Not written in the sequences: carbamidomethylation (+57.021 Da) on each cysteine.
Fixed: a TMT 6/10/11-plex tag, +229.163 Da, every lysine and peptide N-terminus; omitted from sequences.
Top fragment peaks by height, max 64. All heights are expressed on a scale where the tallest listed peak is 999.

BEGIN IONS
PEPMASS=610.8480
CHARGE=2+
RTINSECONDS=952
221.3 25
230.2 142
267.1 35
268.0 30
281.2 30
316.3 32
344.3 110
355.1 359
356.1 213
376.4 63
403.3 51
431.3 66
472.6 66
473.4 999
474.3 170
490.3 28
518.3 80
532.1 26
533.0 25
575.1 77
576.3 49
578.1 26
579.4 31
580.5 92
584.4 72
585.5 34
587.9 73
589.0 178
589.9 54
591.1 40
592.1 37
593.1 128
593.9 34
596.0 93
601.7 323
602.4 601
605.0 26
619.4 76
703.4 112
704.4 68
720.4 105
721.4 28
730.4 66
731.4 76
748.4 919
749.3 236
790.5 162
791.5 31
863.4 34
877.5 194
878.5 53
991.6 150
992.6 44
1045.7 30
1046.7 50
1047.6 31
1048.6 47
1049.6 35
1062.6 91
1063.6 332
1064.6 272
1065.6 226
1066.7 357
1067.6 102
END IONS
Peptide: NSSTEPK 99%
Mass error: +0.0 ppm
Bonds covered: 6 of 6
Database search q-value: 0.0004
Identified fragments: 316.3 is a1 | 344.3 is b1 | 376.4 is y1 | 403.3 is a2 | 431.3 is b2 | 473.4 is y2 | 474.3 is y2 M+1 | 490.3 is a3 | 518.3 is b3 | 584.4 is y3-18 | 585.5 is y3-18 M+1 | 601.7 is precursor-18^2 | 602.4 is y3 | 619.4 is b4 | 703.4 is y4 | 720.4 is a5 | 730.4 is b5-18 | 731.4 is b5-17 | 748.4 is b5 | 749.3 is b5 M+1 | 790.5 is y5 | 791.5 is y5 M+1 | 877.5 is y6 | 878.5 is y6 M+1

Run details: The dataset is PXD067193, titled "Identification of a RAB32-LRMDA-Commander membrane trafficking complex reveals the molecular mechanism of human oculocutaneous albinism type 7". In terms of species, the sample is from Homo sapiens. The sample: material: GFP-trap pulldown from cultured cells; treatment: GFP-trap pull-down; method: TMT 10plex, high-pH fractionated, SPS-MS3, Proteome Discoverer result file. Enzymatic digestion was performed using trypsin. Fragmentation was carried out by CID. Fragment masses are of low resolution, good to about 0.5 m/z.